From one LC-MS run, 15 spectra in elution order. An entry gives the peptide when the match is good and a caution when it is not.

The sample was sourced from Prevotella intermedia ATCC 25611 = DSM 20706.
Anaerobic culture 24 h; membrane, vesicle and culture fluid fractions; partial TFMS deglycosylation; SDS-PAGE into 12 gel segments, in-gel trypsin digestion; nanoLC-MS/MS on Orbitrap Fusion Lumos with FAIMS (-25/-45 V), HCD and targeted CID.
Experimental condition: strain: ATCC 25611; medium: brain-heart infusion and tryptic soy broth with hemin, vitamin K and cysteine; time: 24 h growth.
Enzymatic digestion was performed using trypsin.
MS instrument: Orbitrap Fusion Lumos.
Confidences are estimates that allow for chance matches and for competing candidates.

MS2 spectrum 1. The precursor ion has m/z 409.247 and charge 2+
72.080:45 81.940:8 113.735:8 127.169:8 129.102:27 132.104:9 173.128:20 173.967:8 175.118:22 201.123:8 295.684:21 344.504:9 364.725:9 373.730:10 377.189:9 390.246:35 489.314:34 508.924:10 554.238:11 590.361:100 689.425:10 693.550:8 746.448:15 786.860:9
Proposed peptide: AGVTVSKR
Confidence: 0.99
Modifications: none | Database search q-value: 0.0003
Ion assignments: y1 = 175.118; y3 = 390.246; y4 = 489.314; y5 = 590.361; y5 2+ = 295.684; y6 = 689.425; y7 = 746.448; y7 2+ = 373.730; y7-H2O 2+ = 364.725; int(VT-CO) = 173.128; int(VT) = 201.123; immonium V = 72.080

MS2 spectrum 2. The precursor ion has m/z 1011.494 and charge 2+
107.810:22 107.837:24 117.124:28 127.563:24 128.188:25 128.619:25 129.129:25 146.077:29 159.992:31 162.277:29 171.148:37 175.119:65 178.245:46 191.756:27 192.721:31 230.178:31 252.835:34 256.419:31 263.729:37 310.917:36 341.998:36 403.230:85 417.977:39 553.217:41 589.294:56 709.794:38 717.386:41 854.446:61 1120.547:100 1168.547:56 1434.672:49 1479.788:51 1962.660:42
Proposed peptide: VVSGSTGWQHEHKADVER
Confidence: 0.90
Modifications: none | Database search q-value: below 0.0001
Ion assignments: y1 = 175.119; y3 = 403.230; y5 = 589.294; y6 = 717.386; y7 = 854.446; y9 = 1120.547; a2 = 171.148

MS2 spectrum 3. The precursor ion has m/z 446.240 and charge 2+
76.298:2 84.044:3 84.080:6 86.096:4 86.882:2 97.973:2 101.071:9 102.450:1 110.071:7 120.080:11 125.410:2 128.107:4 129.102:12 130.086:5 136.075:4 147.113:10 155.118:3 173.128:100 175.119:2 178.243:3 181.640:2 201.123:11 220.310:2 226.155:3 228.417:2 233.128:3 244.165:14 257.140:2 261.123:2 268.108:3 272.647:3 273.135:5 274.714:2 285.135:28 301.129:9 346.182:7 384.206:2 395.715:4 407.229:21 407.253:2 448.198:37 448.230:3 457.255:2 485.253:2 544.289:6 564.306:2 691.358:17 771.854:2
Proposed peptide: TVFHYPK
Confidence: 0.99
Modifications: none | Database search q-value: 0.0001
Ion assignments: y1 = 147.113; y2 = 244.165; y3 = 407.229; y4 = 544.289; y4 2+ = 272.647; y5 = 691.358; y5 2+ = 346.182; y6 2+ = 395.715; b2 = 201.123; b4 = 485.253; y1-H2O = 129.102; y1-NH3 = 130.086; y2-H2O = 226.155; a2 = 173.128; a4 = 457.255; int(YP-CO) = 233.128; int(FH-CO) = 257.140; int(YP) = 261.123; int(HY-CO) = 273.135; int(FH) = 285.135; int(HY) = 301.129; int(VFH) = 384.206; int(FHY) = 448.198; immonium K-NH3 = 84.080; immonium H = 110.071; immonium F = 120.080; immonium Y = 136.075

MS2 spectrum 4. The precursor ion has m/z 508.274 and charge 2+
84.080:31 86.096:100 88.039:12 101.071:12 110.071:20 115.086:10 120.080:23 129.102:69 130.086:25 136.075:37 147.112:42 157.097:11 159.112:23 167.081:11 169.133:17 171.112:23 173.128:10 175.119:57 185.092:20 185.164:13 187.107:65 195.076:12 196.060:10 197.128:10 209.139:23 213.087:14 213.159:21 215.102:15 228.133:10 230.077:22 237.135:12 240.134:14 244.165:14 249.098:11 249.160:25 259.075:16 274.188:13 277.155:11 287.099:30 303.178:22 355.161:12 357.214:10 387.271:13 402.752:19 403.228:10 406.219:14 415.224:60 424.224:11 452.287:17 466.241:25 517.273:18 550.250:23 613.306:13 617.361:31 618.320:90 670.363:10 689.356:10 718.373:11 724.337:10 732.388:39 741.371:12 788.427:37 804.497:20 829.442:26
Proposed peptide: VSPDTELVR
Confidence: 0.99
Modifications: none | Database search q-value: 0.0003
Ion assignments: y1 = 175.119; y2 = 274.188; y3 = 387.271; y5 = 617.361; y6 = 732.388; y7 = 829.442; y7 2+ = 415.224; b2 = 187.107; y7-H2O 2+ = 406.219; a2 = 159.112; immonium L/I = 86.096; immonium D = 88.039

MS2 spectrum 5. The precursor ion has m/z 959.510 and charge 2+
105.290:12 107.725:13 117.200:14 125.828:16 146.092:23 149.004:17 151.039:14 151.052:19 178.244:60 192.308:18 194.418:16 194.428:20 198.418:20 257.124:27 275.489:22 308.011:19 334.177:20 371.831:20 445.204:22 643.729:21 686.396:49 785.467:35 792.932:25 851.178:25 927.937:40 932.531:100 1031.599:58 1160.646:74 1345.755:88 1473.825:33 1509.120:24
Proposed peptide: STQQQGKEVFVQNGVIR
Confidence: 0.90
Modifications: none | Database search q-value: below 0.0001
Ion assignments: y6 = 686.396; y7 = 785.467; y8 = 932.531; y9 = 1031.599; y10 = 1160.646; y12 = 1345.755; y13 = 1473.825; b4 = 445.204; y14-NH3 2+ = 792.932; int(QQ) = 257.124

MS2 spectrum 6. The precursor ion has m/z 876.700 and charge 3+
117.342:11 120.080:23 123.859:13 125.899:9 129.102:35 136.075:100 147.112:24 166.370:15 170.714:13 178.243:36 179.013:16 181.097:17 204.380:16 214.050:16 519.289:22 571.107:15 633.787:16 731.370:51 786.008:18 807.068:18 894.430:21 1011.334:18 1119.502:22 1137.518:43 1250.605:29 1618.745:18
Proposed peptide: YQDAEDEC(cam)YGFINEYPDSKER
Confidence: 0.90
Modifications: carbamidomethylation on C8 | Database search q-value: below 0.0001
Ion assignments: y4 = 519.289; y6 = 731.370; y7 = 894.430; y9 = 1137.518; y10 = 1250.605; b8 = 1011.334; y9-H2O = 1119.502; immonium F = 120.080; immonium Y = 136.075

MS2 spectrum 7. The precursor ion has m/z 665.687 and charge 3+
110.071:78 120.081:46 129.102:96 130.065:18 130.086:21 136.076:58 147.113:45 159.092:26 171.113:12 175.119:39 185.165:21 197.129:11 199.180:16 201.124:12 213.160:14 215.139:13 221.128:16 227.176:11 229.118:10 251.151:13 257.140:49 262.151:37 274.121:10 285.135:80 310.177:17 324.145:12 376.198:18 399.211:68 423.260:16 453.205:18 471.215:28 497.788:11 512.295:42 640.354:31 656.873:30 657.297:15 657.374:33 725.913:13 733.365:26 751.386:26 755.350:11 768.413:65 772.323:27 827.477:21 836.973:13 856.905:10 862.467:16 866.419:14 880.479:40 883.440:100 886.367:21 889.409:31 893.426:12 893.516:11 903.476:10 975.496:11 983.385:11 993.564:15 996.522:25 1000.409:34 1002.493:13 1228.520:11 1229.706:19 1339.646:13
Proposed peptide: GDVC(cam)IKTDILDDKVLYK
Confidence: 0.99
Modifications: carbamidomethylation on C4 | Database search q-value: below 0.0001
Ion assignments: y1 = 147.113; y2 = 310.177; y3 = 423.260; y7 = 880.479; y8 = 993.564; y12 2+ = 725.913; y14 2+ = 862.467; b8 = 889.409; b9 = 1002.493; y1-H2O = 129.102; y1-NH3 = 130.086; immonium Y = 136.076
Probably co-isolated: HFWWDNNLDQQIHSR, charge 3, m/z 665.98; its peaks: y1 = 175.119; y2 = 262.151; b2 = 285.135; y3 = 399.211; b3 = 471.215; y4 = 512.295; y5 = 640.354; b4 = 657.297; y6 = 768.413; b5 = 772.323; y7 = 883.440; b6 = 886.367; y8 = 996.522; b7 = 1000.409; b9 = 1228.520

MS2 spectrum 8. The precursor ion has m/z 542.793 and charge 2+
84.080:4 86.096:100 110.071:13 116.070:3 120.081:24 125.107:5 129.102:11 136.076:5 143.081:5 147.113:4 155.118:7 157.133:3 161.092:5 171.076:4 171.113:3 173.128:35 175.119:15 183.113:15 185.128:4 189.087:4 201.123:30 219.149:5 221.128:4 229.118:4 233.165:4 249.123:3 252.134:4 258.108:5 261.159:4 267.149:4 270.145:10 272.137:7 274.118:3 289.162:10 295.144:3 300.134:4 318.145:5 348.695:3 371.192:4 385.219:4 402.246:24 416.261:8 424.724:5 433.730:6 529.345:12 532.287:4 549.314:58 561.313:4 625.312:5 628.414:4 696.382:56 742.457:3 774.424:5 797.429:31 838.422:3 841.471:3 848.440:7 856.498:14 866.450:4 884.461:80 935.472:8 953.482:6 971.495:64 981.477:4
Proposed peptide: LSSTFFLNR
Confidence: 0.99
Modifications: none | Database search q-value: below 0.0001
Ion assignments: y1 = 175.119; y2 = 289.162; y3 = 402.246; y4 = 549.314; y5 = 696.382; y5 2+ = 348.695; y6 = 797.429; y7 = 884.461; y8 = 971.495; b2 = 201.123; y2-NH3 = 272.137; y3-NH3 = 385.219; y4-NH3 = 532.287; y7-H2O = 866.450; y7-H2O 2+ = 433.730; y8-H2O = 953.482; b2-H2O = 183.113; b3-H2O = 270.145; b4-H2O = 371.192; a2 = 173.128; int(ST-CO) = 161.092; int(ST-H2O) = 171.076; int(ST) = 189.087; int(TF-CO) = 221.128; int(FL-CO) = 233.165; int(TF) = 249.123; int(FL) = 261.159; int(FF-CO) = 267.149; int(FF) = 295.144; immonium L/I = 86.096; immonium F = 120.081

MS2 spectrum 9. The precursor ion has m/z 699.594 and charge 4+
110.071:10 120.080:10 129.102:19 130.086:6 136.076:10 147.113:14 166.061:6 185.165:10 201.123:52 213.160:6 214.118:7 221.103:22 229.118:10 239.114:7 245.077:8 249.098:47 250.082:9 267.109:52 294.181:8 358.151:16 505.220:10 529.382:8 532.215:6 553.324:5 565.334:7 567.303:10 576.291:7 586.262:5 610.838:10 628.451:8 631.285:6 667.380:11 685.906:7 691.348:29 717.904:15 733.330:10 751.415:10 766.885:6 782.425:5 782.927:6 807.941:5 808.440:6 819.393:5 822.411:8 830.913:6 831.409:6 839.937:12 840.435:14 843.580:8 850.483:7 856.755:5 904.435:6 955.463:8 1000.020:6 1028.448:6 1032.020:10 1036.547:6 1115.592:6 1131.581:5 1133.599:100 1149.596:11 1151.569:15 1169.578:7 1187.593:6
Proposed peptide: DIGYHFPDTADETLDM(ox)DSKVILRK
Confidence: 0.99
Modifications: oxidation on M16 | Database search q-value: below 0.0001
Ion assignments: y1 = 147.113; y4 = 529.382; y5 = 628.451; y7 = 843.580; y9 2+ = 553.324; y10 2+ = 610.838; y11 2+ = 667.380; y12 2+ = 717.904; y13 2+ = 782.425; y14 2+ = 839.937; y18 2+ = 1032.020; b2 = 229.118; b5 = 586.262; b6 = 733.330; y1-H2O = 129.102; y1-NH3 = 130.086; y12-CH4SO 2+ = 685.906; y14-CH4SO 2+ = 807.941; y18-CH4SO 2+ = 1000.020; b9-H2O = 1028.448; a2 = 201.123; int(GYH) = 358.151; int(GYHF) = 505.220; immonium H = 110.071; immonium F = 120.080; immonium Y = 136.076; y13 2+ isotope = 782.927; y14-CH4SO 2+ isotope = 808.440; y14 2+ isotope = 840.435
Probably co-isolated: EHPADVWGTIFK, charge 2, m/z 700.35; its peaks: b2 = 267.109; y2 = 294.181; y5 = 565.334; y6 = 751.415; y7 = 850.483; y9 = 1036.547; y10 = 1133.599

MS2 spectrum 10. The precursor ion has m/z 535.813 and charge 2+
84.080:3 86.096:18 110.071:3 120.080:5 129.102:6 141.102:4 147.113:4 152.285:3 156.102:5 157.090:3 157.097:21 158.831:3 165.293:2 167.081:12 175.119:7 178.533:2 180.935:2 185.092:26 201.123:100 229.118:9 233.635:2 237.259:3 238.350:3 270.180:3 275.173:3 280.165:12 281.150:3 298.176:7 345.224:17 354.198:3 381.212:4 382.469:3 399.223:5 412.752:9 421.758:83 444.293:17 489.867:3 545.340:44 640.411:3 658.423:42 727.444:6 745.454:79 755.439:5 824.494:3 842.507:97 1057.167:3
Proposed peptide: DIPSLTVGLR
Confidence: 0.99
Modifications: none | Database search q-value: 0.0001
Ion assignments: y1 = 175.119; y3 = 345.224; y4 = 444.293; y5 = 545.340; y6 = 658.423; y7 = 745.454; y8 = 842.507; y8 2+ = 421.758; b2 = 229.118; y6-H2O = 640.411; y7-H2O = 727.444; y8-H2O = 824.494; y8-H2O 2+ = 412.752; a2 = 201.123; a3 = 298.176; int(VG-CO) = 129.102; int(VG) = 157.097; int(PS-H2O) = 167.081; int(PS) = 185.092; int(VGL) = 270.180; int(PSLT) = 399.223; immonium L/I = 86.096

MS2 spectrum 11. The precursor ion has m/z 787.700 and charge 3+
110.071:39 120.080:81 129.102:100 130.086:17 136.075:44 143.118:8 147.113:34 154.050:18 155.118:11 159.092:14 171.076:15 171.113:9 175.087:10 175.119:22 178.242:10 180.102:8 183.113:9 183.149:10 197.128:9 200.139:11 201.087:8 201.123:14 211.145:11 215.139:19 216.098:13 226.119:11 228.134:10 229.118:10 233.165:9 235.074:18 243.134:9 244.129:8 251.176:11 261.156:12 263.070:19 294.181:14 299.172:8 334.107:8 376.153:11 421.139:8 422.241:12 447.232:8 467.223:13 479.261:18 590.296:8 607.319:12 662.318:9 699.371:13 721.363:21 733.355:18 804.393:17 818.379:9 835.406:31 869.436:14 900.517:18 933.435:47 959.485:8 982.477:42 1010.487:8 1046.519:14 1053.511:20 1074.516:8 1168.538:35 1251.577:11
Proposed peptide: SM(ox)ADKLAAEIM(ox)DAFNNQGGAFK
Confidence: 0.99
Modifications: oxidation on M2 and oxidation on M11 | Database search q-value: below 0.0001
Ion assignments: y1 = 147.113; y2 = 294.181; y3 2+ = 183.113; y4 = 422.241; y5 = 479.261; y6 = 607.319; y7 = 721.363; y8 = 835.406; y9 = 982.477; y10 = 1053.511; y11 = 1168.538; b2 = 235.074; b4 = 421.139; b6 = 662.318; b7 = 733.355; b8 = 804.393; b9 = 933.435; b9 2+ = 467.223; b10 = 1046.519; y1-H2O = 129.102; y1-NH3 = 130.086; y6-NH3 = 590.296; y8-NH3 = 818.379; y12-CH4SO = 1251.577; b2-CH4SO = 171.076; b9-CH4SO = 869.436; int(AE) = 201.087; int(EI-CO) = 215.139; int(EI) = 243.134; int(DK) = 244.129; int(M(ox)D) = 263.070; int(M(ox)AD) = 334.107; int(IM(ox)D) = 376.153; immonium F = 120.080

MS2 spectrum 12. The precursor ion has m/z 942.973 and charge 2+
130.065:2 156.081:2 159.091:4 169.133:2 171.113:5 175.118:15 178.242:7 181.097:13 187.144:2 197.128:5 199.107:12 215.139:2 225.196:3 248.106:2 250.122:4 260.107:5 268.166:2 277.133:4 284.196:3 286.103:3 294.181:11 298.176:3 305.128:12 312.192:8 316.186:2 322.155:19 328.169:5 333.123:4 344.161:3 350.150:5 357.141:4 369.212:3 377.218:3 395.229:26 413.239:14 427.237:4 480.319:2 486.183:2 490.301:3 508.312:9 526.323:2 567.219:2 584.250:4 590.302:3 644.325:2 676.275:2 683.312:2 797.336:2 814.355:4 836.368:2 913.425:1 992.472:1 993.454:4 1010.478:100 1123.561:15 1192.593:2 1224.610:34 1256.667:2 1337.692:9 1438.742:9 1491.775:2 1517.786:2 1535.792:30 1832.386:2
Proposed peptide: WYPTITIPVMVYMDR
Confidence: 0.99
Modifications: none | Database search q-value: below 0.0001
Ion assignments: y1 = 175.118; y4 = 584.250; y5 = 683.312; y6 = 814.355; y7 = 913.425; y8 = 1010.478; y9 = 1123.561; y10 = 1224.610; y11 = 1337.692; y12 = 1438.742; y13 = 1535.792; b2 = 350.150; y4-NH3 = 567.219; y6-NH3 = 797.336; y8-H2O = 992.472; y8-NH3 = 993.454; y13-H2O = 1517.786; a2 = 322.155; int(PV-CO) = 169.133; int(PT-CO) = 171.113; int(PT-H2O) = 181.097; int(TI-CO) = 187.144; int(PV) = 197.128; int(PT) = 199.107; int(TI) = 215.139; int(PTI-H2O) = 294.181; int(TIT-H2O) = 298.176; int(PTI) = 312.192; int(TIT) = 316.186; int(PVM) = 328.169; int(PTIT) = 413.239; int(PVMV) = 427.237; int(PTITI) = 526.323; int(PVMVY) = 590.302; immonium W = 159.091

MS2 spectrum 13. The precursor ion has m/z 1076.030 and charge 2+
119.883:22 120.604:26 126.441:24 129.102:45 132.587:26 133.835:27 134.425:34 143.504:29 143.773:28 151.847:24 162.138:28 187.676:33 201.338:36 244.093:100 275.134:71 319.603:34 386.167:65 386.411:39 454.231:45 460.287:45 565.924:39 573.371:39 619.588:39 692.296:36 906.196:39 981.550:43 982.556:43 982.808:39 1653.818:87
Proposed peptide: AADQLFDDFFFNFIANKK
Confidence: 0.60
Ion assignments: y4 = 460.287; y5 = 573.371; y8 = 981.550; b4 = 386.167; y1-H2O = 129.102; y8 isotope = 982.556

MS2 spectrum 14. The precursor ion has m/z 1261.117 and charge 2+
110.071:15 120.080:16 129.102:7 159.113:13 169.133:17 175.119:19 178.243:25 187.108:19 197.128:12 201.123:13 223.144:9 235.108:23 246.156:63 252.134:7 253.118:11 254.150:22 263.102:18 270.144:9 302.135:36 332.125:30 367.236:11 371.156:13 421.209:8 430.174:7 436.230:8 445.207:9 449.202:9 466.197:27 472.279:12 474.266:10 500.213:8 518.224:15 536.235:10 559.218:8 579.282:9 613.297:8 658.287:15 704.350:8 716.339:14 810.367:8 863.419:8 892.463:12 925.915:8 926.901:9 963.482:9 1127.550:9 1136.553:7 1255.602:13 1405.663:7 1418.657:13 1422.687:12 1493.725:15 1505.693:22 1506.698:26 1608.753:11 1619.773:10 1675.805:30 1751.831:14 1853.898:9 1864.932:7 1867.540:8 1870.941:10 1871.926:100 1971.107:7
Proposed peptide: SVDFSIPVGLSYEYANFQLDTR
Confidence: 0.90
Modifications: none | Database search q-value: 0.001
Ion assignments: y1 = 175.119; y9 = 1127.550; y12 = 1506.698; y13 = 1619.773; b2 = 187.108; b3 = 302.135; b4 = 449.202; b5 = 536.235; b5-H2O = 518.224; a2 = 159.113; a4 = 421.209; immonium F = 120.080

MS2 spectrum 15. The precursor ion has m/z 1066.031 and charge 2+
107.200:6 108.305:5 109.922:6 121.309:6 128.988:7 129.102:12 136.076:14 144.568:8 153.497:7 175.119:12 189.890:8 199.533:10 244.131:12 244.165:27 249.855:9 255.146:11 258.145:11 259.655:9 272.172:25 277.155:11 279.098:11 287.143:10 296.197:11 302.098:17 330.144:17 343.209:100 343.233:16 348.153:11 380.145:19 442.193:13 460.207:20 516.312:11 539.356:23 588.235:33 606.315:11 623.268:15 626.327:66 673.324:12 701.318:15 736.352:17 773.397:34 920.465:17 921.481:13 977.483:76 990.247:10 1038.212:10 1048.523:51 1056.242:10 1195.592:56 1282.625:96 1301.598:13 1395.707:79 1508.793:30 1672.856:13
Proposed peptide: SGVTDYLLSFAGFFPADAPR
Confidence: 0.99
Modifications: none | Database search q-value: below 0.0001
Ion assignments: y1 = 175.119; y2 = 272.172; y3 = 343.209; y6 = 626.327; y7 = 773.397; y8 = 920.465; y9 = 977.483; y10 = 1048.523; y11 = 1195.592; y12 = 1282.625; y13 = 1395.707; y14 = 1508.793; b3 = 244.131; b5 = 460.207; b6 = 623.268; b7 = 736.352; y2-NH3 = 255.146; b5-H2O = 442.193; int(GVT) = 258.145; int(YL) = 277.155; int(DY) = 279.098; int(TDY) = 380.145; immonium Y = 136.076